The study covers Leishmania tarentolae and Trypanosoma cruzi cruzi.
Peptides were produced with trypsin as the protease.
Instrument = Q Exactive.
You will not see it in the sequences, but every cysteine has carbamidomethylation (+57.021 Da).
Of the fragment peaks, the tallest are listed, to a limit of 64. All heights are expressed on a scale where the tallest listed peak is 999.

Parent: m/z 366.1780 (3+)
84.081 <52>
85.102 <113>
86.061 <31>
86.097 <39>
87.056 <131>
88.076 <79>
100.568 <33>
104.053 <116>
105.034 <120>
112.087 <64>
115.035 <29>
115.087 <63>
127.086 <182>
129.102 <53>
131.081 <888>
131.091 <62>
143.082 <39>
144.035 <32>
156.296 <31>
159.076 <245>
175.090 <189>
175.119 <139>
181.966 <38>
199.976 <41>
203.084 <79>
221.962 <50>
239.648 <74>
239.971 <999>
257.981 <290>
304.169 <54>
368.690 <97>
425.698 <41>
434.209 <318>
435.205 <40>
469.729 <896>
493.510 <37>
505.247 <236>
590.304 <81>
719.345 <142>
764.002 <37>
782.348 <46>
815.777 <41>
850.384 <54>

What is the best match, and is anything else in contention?
SAAMEEFRR
Probability correct: 99%

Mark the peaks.
104.053 (immonium M) | 112.087 (immonium R-17) | 115.087 (int AA-28) | 131.081 (a2) | 143.082 (int AA) | 159.076 (b2) | 175.090 (int AM-28) | 175.119 (y1) | 203.084 (int AM) | 239.648 (y3^2) | 304.169 (y4^2) | 368.690 (y5^2) | 425.698 (y6-17^2) | 434.209 (y6^2) | 469.729 (y7^2) | 505.247 (y8^2) | 590.304 (y4-17) | 719.345 (y5-17) | 850.384 (y6-17)

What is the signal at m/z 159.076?
The identity of the m/z 159.076 peak is b2: the first 2 residues (SA), charge 1+.

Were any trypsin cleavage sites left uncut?
The sequence shows 1: after R8.